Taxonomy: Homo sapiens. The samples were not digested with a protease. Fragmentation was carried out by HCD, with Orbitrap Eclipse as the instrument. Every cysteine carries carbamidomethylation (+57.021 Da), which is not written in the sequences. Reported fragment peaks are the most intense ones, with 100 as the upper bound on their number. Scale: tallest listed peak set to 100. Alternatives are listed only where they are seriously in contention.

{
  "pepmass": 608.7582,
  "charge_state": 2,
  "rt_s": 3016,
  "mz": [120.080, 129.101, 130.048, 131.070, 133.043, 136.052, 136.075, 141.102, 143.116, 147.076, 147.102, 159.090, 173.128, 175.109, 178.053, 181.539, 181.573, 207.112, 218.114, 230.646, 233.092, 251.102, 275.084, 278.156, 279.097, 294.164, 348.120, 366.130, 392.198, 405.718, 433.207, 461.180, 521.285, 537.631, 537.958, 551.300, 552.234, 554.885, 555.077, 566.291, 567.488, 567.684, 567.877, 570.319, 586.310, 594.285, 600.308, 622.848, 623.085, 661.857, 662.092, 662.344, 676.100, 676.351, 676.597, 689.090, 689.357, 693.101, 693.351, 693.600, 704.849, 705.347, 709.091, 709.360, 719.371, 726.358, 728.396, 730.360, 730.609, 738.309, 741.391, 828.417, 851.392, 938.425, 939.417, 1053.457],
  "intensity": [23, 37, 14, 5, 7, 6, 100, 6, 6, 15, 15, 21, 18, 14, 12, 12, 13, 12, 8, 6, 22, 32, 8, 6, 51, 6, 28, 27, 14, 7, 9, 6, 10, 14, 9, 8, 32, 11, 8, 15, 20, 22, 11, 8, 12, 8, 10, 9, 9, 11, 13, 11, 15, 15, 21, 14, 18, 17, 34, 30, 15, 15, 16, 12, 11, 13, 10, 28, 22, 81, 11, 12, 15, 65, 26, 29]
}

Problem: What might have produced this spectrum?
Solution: YDSIWCNMK, confident

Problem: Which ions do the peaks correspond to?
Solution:
mz,ion
129.10,y1-H2O
133.04,Imm-C(cam)
136.08,Imm-Y
159.09,Imm-W
251.10,a2
278.16,y2
279.10,b2
348.12,b3-H2O
366.13,b3
392.20,y3
552.23,y4
738.31,y5
851.39,y6
938.43,y7
1053.46,y8

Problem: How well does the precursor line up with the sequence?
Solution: Calculated m/z: 608.7599; error: -2.8 ppm.

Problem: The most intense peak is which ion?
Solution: The peak at m/z 136.075 is Imm-Y: the immonium ion of tyrosine.